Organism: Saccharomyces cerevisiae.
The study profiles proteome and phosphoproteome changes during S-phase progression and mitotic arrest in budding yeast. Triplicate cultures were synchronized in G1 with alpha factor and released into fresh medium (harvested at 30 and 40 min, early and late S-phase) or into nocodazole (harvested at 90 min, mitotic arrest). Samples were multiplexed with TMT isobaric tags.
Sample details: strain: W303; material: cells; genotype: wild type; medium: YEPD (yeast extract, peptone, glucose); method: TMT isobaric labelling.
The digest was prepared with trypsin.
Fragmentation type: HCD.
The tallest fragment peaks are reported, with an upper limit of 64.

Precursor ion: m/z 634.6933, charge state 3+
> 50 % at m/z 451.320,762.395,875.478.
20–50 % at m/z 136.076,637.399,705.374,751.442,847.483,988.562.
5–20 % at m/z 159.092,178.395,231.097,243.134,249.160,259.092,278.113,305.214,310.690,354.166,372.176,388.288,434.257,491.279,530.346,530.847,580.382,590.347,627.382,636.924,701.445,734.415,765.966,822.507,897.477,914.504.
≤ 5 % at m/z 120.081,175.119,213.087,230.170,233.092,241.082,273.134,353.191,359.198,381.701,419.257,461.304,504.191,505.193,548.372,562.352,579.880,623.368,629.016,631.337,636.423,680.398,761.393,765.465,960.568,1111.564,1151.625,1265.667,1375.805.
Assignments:
ion	m/z
imm Y	136.076
imm W	159.092
internal YN	278.113
cleaved tag	305.214
y2-NH3++	310.690
b1	434.257
y1	451.320
b2	491.279
a3	562.352
b3	590.347
precursor-NH3+++	629.016
y2	637.399
b4	705.374
y3-NH3	734.415
y3	751.442
b5	762.395
a6	847.483
b6	875.478
y4-NH3	897.477
y4	914.504
a7	960.568
b7	988.562
b8	1151.625
b9	1265.667
Match: [TMTpro]-EGVDGLLYNWK[TMTpro] - firm
Monoisotopic mass: 1901.0544 Da; Error: +1.9 ppm; Species: Saccharomyces cerevisiae